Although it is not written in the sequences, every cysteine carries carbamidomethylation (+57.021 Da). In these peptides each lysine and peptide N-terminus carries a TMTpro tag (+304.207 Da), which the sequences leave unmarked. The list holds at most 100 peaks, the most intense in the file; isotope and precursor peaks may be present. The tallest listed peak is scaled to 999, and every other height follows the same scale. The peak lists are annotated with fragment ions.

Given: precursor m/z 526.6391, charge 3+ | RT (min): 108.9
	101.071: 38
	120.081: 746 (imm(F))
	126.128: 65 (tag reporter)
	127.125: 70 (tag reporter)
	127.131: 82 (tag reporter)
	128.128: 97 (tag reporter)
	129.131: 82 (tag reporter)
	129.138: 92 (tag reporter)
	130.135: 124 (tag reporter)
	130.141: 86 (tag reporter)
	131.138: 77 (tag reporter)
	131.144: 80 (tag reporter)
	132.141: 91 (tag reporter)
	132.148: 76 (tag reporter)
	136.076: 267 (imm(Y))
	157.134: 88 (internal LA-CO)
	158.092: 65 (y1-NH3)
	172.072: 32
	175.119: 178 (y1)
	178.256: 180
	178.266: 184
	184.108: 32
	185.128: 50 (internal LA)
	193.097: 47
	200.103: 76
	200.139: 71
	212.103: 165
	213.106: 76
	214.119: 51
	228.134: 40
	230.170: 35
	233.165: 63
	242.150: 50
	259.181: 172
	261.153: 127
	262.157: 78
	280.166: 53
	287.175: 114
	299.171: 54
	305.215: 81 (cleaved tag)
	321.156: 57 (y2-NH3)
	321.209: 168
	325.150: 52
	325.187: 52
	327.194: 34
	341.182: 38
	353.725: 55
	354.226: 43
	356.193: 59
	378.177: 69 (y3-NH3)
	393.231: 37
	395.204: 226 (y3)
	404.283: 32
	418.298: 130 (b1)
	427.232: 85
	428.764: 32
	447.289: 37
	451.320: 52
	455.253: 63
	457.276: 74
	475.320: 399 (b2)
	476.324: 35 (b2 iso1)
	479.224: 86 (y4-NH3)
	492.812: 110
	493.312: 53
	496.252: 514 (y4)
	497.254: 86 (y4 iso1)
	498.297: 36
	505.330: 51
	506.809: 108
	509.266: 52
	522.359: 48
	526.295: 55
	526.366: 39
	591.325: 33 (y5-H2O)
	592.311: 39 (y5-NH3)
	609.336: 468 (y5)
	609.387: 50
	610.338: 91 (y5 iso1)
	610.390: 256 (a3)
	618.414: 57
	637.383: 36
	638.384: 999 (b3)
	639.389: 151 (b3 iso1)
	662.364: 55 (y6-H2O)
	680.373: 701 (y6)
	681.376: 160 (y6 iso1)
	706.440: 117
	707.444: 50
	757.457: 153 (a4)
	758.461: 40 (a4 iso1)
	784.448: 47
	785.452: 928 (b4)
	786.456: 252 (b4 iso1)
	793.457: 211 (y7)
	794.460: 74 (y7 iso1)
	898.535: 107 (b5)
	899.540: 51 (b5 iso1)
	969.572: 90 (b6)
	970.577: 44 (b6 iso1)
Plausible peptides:
* LGYFLALTGYR 99%
Calculated mass: 1576.8938 Da
Intensity explained: 72%
Source protein: 3-hydroxyisobutyryl-CoA hydrolase, mitochondrial (Hibch, Q8QZS1)

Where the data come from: Species sampled: Mus musculus. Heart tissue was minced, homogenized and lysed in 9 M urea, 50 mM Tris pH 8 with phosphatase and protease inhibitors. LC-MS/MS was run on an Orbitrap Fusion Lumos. The sample: material: heart. The proteins were cleaved with trypsin. Fragmentation was carried out by HCD, with Orbitrap Fusion Lumos as the instrument.